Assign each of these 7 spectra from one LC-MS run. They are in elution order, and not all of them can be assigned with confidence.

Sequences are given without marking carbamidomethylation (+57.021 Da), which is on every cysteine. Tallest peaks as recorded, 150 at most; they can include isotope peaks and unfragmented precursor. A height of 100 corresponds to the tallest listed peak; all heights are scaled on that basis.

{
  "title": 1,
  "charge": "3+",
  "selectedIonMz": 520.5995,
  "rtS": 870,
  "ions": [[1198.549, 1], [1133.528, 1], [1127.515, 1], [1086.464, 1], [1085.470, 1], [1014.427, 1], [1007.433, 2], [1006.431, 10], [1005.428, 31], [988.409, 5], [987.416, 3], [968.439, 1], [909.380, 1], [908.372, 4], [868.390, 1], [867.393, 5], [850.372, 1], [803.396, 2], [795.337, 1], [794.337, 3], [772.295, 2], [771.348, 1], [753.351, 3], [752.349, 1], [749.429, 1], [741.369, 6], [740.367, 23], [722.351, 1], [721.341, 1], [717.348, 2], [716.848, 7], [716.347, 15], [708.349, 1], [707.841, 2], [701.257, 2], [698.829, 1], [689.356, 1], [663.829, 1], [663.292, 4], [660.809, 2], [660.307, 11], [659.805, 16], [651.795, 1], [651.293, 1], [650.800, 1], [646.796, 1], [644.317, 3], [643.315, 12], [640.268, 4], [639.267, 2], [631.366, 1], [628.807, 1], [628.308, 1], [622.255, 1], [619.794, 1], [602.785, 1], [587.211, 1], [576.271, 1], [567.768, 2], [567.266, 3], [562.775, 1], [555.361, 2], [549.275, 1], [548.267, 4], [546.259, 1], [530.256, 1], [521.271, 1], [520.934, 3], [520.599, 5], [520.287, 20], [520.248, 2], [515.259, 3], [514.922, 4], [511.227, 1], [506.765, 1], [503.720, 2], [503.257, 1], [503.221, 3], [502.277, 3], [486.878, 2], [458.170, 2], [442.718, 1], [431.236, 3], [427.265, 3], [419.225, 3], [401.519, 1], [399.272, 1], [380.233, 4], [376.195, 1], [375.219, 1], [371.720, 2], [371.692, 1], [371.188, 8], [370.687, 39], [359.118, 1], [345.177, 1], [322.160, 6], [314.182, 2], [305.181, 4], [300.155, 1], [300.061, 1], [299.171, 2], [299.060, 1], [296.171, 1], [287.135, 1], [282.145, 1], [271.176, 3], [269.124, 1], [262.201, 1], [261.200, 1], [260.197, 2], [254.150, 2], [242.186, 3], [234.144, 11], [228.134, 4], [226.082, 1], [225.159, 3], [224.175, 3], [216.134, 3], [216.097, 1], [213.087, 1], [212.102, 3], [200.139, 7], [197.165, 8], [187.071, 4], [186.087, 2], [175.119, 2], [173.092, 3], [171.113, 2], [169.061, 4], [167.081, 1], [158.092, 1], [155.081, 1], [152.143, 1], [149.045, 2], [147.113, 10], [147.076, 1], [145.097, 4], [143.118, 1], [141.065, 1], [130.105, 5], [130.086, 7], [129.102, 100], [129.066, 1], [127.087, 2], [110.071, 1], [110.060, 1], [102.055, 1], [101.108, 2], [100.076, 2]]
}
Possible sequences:
- KLGGAKPNMDENASK, confident, 99%
Modifications: none; Chemical formula: C64H110N20O23S; Precursor neutral mass: 1558.777 Da
Matched peaks:
  101.108 a1
  102.055 imm E
  129.102 y1-H2O
  130.086 y1-NH3
  130.105 y1-H2O isotope
  147.113 y1
  186.087 int. GGA
  216.134 y2-H2O
  224.175 b2-H2O
  225.159 b2-NH3
  228.134 int. LGG
  234.144 y2
  242.186 b2
  299.171 int. LGGA
  305.181 y3
  314.182 int. GGAK
  359.118 int. DEN
  375.219 b8-NH3^2
  399.272 a5
  419.225 y4
  427.265 b5
  458.170 int. PNMD
  503.221 y9^2
  503.720 y9^2 isotope
  506.765 b10^2
  514.922 prec-NH3^3
  515.259 prec-NH3^3 isotope
  520.599 prec^3
  520.934 prec^3 isotope
  521.271 prec^3 2nd isotope
  530.256 y5-H2O
  548.267 y5
  549.275 y5 isotope
  555.361 b6
  562.775 b11-NH3^2
  567.266 y10^2
  567.768 y10^2 isotope
  587.211 int. PNMDE
  602.785 y11^2
  619.794 b12-NH3^2
  628.308 b12^2
  628.807 b12^2 isotope
  650.800 y13-H2O^2
  651.293 y13-NH3^2
  651.795 y13-NH3^2 isotope
  659.805 y13^2
  660.307 y13^2 isotope
  660.809 y13^2 2nd isotope
  663.292 y6
  663.829 b13^2
  698.829 b14-NH3^2
  701.257 int. PNMDEN
  716.347 y14^2
  716.848 y14^2 isotope
  717.348 y14^2 2nd isotope
  749.429 b8-NH3
  794.337 y7
  795.337 y7 isotope
  908.372 y8
  909.380 y8 isotope
  987.416 y9-H2O
  988.409 y9-NH3
  1005.428 y9
  1006.431 y9 isotope
  1007.433 y9 2nd isotope
  1133.528 y10
Probable co-eluting peptide: EGIPPDQQR, charge 2, m/z 520.26; its peaks: y1 175.119, b2 187.071, b3 300.155, y3 431.236, y4 546.259, y5 643.315, y6 740.367

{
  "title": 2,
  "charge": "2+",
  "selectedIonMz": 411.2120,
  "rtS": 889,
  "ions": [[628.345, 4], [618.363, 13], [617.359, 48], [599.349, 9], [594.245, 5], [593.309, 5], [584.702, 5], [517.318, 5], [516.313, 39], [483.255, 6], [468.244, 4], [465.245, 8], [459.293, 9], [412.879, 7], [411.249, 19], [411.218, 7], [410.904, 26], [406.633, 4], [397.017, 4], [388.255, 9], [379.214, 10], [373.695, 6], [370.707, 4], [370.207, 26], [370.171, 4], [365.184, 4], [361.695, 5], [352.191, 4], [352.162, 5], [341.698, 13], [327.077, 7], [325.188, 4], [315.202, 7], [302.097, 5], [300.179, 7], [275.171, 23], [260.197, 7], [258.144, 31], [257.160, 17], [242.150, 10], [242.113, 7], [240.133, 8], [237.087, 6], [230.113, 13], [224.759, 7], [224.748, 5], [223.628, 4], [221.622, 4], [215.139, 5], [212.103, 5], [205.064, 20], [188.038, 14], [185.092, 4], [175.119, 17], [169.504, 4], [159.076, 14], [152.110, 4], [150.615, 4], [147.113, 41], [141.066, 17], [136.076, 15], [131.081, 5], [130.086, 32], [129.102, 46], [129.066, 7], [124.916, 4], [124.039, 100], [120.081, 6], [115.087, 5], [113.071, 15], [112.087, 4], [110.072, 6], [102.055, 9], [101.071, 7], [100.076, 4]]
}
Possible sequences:
- GM[+15.9949]TGAIQK, confident, 99%
Modifications: oxidation on M2; Chemical formula: C33H60N10O12S; Source protein: Cysteine synthase, chloroplastic/chromoplastic (OASB, P47999); Location: 194-201; Precursor neutral mass: 820.409 Da
Matched peaks:
  101.071 imm Q
  129.102 y1-H2O
  130.086 y1-NH3
  141.066 b2-CH4SO
  147.113 y1
  205.064 b2
  212.103 int. TGA-H2O
  230.113 int. TGA
  242.113 b3-CH4SO
  242.150 int. GAI
  257.160 y2-H2O
  258.144 y2-NH3
  275.171 y2
  300.179 y6-H2O^2
  370.171 b5-CH4SO
  370.207 int. GAIQ
  373.695 y7-H2O^2
  379.214 prec-CH4SO^2
  388.255 y3
  459.293 y4
  483.255 b6-CH4SO
  516.313 y5
  517.318 y5 isotope
  599.349 y6-H2O
  617.359 y6
  618.363 y6 isotope

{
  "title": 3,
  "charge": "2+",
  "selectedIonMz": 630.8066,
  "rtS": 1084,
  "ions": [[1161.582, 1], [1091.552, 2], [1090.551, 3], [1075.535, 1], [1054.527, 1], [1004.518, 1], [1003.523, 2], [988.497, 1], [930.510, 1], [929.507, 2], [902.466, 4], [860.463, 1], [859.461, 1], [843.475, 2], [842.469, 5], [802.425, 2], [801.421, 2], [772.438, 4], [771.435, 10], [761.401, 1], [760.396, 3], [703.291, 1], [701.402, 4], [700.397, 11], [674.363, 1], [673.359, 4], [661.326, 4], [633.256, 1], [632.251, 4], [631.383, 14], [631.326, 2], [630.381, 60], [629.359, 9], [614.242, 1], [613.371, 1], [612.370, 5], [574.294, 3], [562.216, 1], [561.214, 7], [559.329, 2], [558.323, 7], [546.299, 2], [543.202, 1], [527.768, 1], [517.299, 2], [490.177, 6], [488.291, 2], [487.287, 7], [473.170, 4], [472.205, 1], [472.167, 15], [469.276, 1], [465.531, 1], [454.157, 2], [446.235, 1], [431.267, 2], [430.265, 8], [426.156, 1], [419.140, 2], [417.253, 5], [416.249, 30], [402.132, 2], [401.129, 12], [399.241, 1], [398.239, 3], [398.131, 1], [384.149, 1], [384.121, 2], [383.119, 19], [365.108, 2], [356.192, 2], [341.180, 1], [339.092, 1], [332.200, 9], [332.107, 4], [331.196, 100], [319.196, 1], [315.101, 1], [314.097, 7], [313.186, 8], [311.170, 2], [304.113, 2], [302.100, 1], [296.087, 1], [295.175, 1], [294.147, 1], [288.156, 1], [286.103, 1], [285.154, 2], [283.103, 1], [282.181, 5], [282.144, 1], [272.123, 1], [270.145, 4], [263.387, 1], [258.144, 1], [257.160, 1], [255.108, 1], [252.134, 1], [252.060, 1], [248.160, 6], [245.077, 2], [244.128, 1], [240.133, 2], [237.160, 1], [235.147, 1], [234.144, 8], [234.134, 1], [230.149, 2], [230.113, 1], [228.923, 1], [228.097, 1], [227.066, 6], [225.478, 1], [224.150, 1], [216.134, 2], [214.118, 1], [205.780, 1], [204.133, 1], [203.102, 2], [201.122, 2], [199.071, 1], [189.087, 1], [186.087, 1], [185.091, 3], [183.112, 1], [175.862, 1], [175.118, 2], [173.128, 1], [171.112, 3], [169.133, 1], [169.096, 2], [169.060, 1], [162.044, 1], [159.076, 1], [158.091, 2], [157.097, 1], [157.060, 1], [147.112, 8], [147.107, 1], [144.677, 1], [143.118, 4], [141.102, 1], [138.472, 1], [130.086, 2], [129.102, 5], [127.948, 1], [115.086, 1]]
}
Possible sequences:
- NASEVVDSAVNR, likely, 75%
Precursor neutral mass: 1259.599 Da
Matched peaks:
  158.091 a2
  169.060 b2-NH3
  175.118 y1
  186.087 b2
  255.108 b3-H2O
  384.149 b4-H2O
  546.299 y5
  661.326 y6
  760.396 y7
  761.401 y7 isotope
  859.461 y8
  860.463 y8 isotope
  988.497 y9
  1075.535 y10

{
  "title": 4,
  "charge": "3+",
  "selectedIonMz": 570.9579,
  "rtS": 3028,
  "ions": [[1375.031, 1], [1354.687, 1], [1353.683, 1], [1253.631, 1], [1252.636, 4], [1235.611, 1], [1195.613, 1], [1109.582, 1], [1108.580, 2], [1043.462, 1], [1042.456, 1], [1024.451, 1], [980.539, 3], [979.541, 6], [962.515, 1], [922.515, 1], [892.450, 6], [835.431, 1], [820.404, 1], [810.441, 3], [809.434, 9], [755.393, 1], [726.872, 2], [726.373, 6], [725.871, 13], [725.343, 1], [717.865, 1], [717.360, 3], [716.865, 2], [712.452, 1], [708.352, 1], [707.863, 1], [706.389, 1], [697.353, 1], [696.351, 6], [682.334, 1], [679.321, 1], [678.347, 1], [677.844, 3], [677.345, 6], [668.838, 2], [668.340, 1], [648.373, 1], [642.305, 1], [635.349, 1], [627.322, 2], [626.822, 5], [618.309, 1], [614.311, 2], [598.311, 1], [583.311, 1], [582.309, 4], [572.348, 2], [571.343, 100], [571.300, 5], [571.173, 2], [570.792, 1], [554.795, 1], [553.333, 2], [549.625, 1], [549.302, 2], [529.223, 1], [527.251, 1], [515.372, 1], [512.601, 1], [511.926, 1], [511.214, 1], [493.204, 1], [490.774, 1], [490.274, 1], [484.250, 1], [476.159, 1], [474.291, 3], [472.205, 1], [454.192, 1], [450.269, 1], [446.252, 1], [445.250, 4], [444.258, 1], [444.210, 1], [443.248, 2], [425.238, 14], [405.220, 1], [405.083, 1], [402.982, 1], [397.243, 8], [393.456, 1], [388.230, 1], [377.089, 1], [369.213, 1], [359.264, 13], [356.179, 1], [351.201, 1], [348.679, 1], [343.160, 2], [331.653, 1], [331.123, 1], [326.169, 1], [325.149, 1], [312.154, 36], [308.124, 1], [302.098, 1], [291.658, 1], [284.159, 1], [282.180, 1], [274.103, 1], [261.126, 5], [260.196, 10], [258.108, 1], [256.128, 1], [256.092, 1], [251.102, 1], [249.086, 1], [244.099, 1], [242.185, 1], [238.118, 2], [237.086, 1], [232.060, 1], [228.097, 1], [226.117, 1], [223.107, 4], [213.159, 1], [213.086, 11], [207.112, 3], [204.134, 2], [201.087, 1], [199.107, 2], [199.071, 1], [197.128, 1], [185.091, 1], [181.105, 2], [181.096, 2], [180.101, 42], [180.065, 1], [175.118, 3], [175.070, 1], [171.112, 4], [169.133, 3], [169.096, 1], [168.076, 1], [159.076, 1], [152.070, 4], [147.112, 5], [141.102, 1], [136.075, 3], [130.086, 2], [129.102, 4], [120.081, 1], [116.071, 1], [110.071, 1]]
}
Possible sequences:
- IM[+15.9949]PTGSEGILNHGNVR, confident, 99%
Modifications: oxidation on M2; Chemical formula: C71H119N23O24S; Source protein: 1-acyl-sn-glycerol-3-phosphate acyltransferase LPAT1, chloroplastic (LPAT1, Q8GXU8); Location: 312-327; Precursor neutral mass: 1709.852 Da
Matched peaks:
  110.071 imm H
  175.118 y1
  197.128 b2-CH4SO
  238.118 int. PTG-H2O
  256.092 int. GSE-H2O
  256.128 int. PTG
  261.126 b2
  274.103 int. GSE
  291.658 y5^2
  331.123 int. GSEG
  343.160 int. PTGS
  348.679 y6^2
  388.230 y3
  405.220 y7^2
  445.250 y4
  446.252 y4 isotope
  472.205 int. PTGSE
  484.250 y14^3
  490.274 y9^2
  490.774 y9^2 isotope
  529.223 int. PTGSEG
  549.625 prec-CH4SO^3
  554.795 y10^2
  582.309 y5
  583.311 y5 isotope
  598.311 y11^2
  618.309 y12-NH3^2
  626.822 y12^2
  627.322 y12^2 isotope
  668.340 y13-H2O^2
  668.838 y13-NH3^2
  677.345 y13^2
  677.844 y13^2 isotope
  678.347 y13^2 2nd isotope
  679.321 y6-NH3
  696.351 y6
  697.353 y6 isotope
  716.865 y14-H2O^2
  717.360 y14-NH3^2
  717.865 y14-NH3^2 isotope
  725.343 b8-CH4SO
  725.871 y14^2
  726.373 y14^2 isotope
  726.872 y14^2 2nd isotope
  809.434 y7
  810.441 y7 isotope
  922.515 y8
  962.515 y9-NH3
  979.541 y9
  980.539 y9 isotope
  1108.580 y10
  1109.582 y10 isotope
  1195.613 y11
  1235.611 y12-NH3
  1252.636 y12
  1253.631 y12 isotope
  1353.683 y13
  1354.687 y13 isotope

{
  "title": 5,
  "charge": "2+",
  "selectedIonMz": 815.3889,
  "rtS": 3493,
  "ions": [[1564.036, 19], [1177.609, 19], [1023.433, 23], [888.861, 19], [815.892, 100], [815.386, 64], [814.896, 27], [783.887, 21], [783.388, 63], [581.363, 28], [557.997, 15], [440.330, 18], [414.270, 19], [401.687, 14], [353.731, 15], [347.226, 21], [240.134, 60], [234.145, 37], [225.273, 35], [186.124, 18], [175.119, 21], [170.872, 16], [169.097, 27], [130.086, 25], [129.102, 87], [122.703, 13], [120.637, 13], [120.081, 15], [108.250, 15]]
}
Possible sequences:
- KEADFTTDDM[+15.9949]ILSK, possible, 60%
Precursor neutral mass: 1628.763 Da
Matched peaks:
  120.081 imm F
  129.102 y1-H2O
  130.086 y1-NH3
  234.145 y2
  240.134 b2-H2O
  347.226 y3
  783.388 prec-CH4SO^2
  783.887 prec-CH4SO^2 isotope
  815.386 prec^2
  815.892 prec^2 isotope
  1023.433 b9

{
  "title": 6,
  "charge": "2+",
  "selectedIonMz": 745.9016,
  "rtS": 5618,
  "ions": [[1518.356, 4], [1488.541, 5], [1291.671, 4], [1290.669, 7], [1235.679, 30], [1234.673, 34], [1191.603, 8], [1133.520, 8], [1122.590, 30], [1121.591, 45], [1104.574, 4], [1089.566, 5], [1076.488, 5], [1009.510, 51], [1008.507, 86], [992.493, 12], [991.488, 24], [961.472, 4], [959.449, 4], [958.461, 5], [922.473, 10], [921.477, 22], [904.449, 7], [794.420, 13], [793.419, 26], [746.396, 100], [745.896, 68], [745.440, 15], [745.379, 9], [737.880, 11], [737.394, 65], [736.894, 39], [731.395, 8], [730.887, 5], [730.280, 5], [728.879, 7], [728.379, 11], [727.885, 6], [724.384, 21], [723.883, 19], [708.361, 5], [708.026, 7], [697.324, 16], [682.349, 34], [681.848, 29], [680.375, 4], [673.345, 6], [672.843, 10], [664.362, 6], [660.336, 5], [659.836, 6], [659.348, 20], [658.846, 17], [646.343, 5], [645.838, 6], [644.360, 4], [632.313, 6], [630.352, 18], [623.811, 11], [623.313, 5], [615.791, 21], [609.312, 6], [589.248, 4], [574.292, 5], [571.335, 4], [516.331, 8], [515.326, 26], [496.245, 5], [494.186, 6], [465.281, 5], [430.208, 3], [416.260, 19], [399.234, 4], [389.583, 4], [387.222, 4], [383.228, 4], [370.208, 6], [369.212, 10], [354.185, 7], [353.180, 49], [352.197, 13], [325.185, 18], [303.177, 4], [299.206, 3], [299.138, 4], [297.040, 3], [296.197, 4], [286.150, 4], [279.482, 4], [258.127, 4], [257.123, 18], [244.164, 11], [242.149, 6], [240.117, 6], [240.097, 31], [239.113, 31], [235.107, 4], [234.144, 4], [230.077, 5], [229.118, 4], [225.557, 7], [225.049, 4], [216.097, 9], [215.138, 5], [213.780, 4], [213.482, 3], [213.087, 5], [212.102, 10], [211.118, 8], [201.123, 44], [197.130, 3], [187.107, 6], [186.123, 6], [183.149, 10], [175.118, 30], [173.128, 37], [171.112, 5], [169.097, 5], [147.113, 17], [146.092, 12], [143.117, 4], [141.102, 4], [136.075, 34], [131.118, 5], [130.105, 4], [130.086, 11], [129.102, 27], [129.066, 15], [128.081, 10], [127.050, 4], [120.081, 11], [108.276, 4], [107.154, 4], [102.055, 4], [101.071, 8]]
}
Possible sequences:
- QQLLSQYDVLQR, confident, 99%
Modifications: none; Chemical formula: C65H107N19O21; Precursor neutral mass: 1489.789 Da
Matched peaks:
  101.071 a1
  136.075 imm Y
  173.128 int. LS-CO
  175.118 y1
  201.123 int. LS
  216.097 int. SQ
  239.113 b2-H2O
  240.097 b2-NH3
  240.117 b2-H2O isotope
  242.149 int. QL
  257.123 b2
  258.127 b2 isotope
  286.150 y2-NH3
  303.177 y2
  352.197 b3-H2O
  353.180 b3-NH3
  354.185 b3-NH3 isotope
  370.208 b3
  399.234 y3-NH3
  416.260 y3
  465.281 b4-H2O
  494.186 int. SQYD
  496.245 y8-NH3^2
  515.326 y4
  516.331 y4 isotope
  630.352 y5
  680.375 b6-H2O
  736.894 prec-H2O^2
  737.394 prec-NH3^2
  745.896 prec^2
  746.396 prec^2 isotope
  793.419 y6
  794.420 y6 isotope
  904.449 y7-NH3
  921.477 y7
  922.473 y7 isotope
  958.461 b8-H2O
  959.449 b8-NH3
  991.488 y8-NH3
  992.493 y8-NH3 isotope
  1008.507 y8
  1009.510 y8 isotope
  1104.574 y9-NH3
  1121.591 y9
  1122.590 y9 isotope
  1234.673 y10
  1235.679 y10 isotope

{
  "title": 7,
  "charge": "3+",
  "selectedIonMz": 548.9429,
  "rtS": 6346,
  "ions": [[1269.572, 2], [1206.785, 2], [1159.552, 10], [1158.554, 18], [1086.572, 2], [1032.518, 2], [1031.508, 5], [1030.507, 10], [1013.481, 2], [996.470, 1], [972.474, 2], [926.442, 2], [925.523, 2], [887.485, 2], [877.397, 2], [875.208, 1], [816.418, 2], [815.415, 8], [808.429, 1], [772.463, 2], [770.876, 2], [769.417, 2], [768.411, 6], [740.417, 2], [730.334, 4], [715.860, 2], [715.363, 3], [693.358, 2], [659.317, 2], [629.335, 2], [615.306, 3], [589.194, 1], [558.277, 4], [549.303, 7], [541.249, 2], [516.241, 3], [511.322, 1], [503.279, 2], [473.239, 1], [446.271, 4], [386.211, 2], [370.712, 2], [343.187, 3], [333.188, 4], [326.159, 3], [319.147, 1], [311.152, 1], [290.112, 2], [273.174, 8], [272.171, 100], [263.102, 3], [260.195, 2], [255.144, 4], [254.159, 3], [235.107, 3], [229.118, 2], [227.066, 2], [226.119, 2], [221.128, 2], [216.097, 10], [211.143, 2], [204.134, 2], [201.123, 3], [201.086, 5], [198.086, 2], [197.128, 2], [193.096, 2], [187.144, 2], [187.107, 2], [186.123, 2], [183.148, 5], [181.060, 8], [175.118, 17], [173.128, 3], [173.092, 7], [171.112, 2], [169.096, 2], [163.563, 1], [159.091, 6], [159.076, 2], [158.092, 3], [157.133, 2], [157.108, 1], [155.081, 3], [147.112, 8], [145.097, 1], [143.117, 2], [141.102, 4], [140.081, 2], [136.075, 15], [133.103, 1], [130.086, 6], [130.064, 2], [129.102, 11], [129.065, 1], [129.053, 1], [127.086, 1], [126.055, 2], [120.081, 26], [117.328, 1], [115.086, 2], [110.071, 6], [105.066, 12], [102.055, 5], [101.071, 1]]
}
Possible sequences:
- SQWRPLFDVEDPR, confident, 99%
Modifications: none; Chemical formula: C74H109N21O22; Source protein: Chlorophyllide a oxygenase, chloroplastic (CAO, Q9MBA1); Location: 52-64; Precursor neutral mass: 1643.807 Da
Matched peaks:
  101.071 imm Q
  102.055 imm E
  120.081 imm F
  157.108 y1-H2O
  158.092 y1-NH3
  159.091 imm W
  175.118 y1
  183.148 int. PL-CO
  198.086 b2-H2O
  201.123 int. VE-CO
  211.143 int. PL
  216.097 b2
  229.118 int. VE
  235.107 int. FD-CO
  254.159 y2-H2O
  255.144 y2-NH3
  263.102 int. FD
  272.171 y2
  273.174 y2 isotope
  343.187 int. WR
  473.239 int. PLFD
  516.241 y4
  541.249 b4-NH3
  558.277 b4
  615.306 y5
  715.363 y11^2
  715.860 y11^2 isotope
  730.334 y6
  740.417 a6
  768.411 b6
  769.417 b6 isotope
  770.876 y12-NH3^2
  877.397 y7
  972.474 y8-H2O
  1013.481 b8-NH3
  1030.507 b8
  1031.508 b8 isotope
  1032.518 b8 2nd isotope

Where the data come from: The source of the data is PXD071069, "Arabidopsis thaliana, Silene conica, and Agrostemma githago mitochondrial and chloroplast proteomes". The protease here was trypsin. For these measurements the instrument was Q Exactive HF and fragmentation was done by HCD.